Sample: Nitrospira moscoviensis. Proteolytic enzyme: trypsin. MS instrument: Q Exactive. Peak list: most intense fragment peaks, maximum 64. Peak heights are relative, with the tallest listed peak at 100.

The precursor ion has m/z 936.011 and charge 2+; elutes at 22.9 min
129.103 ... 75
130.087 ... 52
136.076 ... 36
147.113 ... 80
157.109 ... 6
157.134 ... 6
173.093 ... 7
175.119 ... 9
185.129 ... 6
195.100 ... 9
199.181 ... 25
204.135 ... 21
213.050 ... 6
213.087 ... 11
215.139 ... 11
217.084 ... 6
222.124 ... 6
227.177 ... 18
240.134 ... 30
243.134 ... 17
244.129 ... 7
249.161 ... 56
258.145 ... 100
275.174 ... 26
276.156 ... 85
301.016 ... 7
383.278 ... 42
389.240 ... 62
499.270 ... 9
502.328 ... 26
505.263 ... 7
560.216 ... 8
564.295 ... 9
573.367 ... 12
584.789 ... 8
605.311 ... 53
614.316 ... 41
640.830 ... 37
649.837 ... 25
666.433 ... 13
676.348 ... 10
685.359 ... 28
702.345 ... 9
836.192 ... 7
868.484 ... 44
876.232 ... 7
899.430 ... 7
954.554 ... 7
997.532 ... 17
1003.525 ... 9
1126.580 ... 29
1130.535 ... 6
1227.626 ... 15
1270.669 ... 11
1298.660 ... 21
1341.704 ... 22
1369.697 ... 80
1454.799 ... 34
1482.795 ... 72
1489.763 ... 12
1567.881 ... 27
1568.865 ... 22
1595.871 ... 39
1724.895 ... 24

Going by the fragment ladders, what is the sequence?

Given a precursor m/z of 936.011 and a charge of 2+, the neutral mass equals 1870.007 Da.

The y series is read from the C-terminus and starts from water plus a proton (19.018):
y1 147.113: +128.095 = K
y2 276.156: +129.043 = E
y3 389.240: +113.084 = L/I
y4 502.328: +113.088 = L/I
y5 573.367: +71.039 = A
y 1003.525: +430.158 = a stretch that the mass alone does not identify
Last y -> MH+ (whole peptide): 867.49 = a stretch that the mass alone does not identify

We read the b series from the N-terminus, starting from a proton (1.007):
b2 227.177: +226.170 = possibly L/I + L/I
b3 383.278: +156.101 = R
b 666.433: +283.155 = a stretch that the mass alone does not identify
b 868.484: +202.051 = possibly D + S (order not shown)
b 997.532: +129.048 = E
b 1126.580: +129.048 = E
b 1227.626: +101.046 = T
b 1298.660: +71.034 = A
b 1369.697: +71.037 = A
b 1482.795: +113.098 = L/I
b 1595.871: +113.076 = L/I
b 1724.895: +129.024 = E
(MH+ - H2O) less the final b ion: 128.11 = K

Together the steps give (226.170 Da)R(283.155 Da)(202.051 Da)EETAALLEK, with each open stretch written as its mass. I and L are not distinguished.

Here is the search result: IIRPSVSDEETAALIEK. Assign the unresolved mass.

The gap of 226.170 is II, calculated 226.168.
The gap of 283.155 is PSV, calculated 283.153.
The gap of 202.051 is SD, calculated 202.059.
The whole peptide comes to 1870.005 Da, against 1870.007 measured.

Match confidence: 0.99
Identified fragments:
  258.145 y2-H2O
  276.156 y2
  1369.697 b13
  147.113 y1
  129.103 y1-H2O
  1482.795 b14
  389.240 y3
  605.311 b11-H2O++
  130.087 y1-NH3
  868.484 b8
  383.278 b3
  614.316 b11++
  1595.871 b15
  640.830 b12-H2O++
  1454.799 a14
  1126.580 b10
  685.359 b13++
  1567.881 a15
  502.328 y4
  199.181 a2
  649.837 b12++
  1724.895 b16
  1341.704 a13
  1298.660 b12
  227.177 b2
  243.134 internal IE
  997.532 b9
  1227.626 b11
  666.433 b6
  573.367 y5
  1270.669 a12
  215.139 internal IE-CO
  676.348 b13-H2O++
  1003.525 y9
  499.270 b9++
  244.129 internal TAA
  173.093 internal TA
  185.129 internal AL
  157.134 internal AL-CO